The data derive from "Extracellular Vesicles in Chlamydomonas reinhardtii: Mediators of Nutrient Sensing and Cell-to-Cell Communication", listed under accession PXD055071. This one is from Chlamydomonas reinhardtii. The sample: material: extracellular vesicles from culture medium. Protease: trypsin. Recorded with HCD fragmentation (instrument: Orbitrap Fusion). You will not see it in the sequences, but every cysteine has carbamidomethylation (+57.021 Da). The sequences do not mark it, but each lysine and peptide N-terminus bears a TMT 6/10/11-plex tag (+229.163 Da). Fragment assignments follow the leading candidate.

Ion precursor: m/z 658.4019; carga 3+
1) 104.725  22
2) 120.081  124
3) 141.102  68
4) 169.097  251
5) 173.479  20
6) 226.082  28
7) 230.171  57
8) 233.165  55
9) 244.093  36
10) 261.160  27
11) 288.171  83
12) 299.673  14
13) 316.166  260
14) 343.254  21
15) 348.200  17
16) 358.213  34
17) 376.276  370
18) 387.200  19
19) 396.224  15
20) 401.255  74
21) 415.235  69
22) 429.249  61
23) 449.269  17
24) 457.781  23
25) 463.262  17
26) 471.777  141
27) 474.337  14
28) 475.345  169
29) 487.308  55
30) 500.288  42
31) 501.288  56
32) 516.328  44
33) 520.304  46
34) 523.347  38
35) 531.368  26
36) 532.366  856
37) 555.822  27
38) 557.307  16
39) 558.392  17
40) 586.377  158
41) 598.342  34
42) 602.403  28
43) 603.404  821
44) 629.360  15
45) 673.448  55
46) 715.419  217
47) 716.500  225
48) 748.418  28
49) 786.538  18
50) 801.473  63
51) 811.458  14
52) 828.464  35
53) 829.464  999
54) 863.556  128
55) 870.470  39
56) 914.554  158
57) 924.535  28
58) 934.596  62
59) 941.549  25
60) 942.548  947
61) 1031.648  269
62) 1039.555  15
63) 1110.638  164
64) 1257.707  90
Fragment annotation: 120.081: imm(F) | 141.102: PA-CO internal | 169.097: PA internal | 226.082: EN-H2O internal | 230.171: intact tag | 233.165: FI-CO internal | 244.093: EN internal | 261.160: FI internal | 316.166: PAF internal | 343.254: b1 | 376.276: y1 | 396.224: NIPA internal | 429.249: IPAF internal | 475.345: y2 | 487.308: b3 | 500.288: PAFIA internal | 516.328: y8²⁺ | 532.366: y3 | 557.307: PAFIAG internal | 586.377: b4 | 603.404: y4 | 715.419: b5 | 801.473: a6 | 811.458: b6-H2O | 829.464: b6 | 863.556: y6 | 914.554: a7 | 924.535: b7-H2O | 934.596: y7 | 942.548: b7 | 1031.648: y8 | 1110.638: b9 | 1257.707: b10
Rank 1: IGSVENIPAFIAGVK [0.99]
Monoisotopic mass: 1972.1763 Da; Precursor mass error: +3.8 ppm; Matched intensity: 84%; Bond coverage: 13 of 14; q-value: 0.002; From protein: Citrate synthase (CHLRE_03g149100v5, A0A2K3DVJ7); Position in protein: 321-335; Taxon: Chlamydomonas reinhardtii; Order not fixed by the main ion series: G2-S3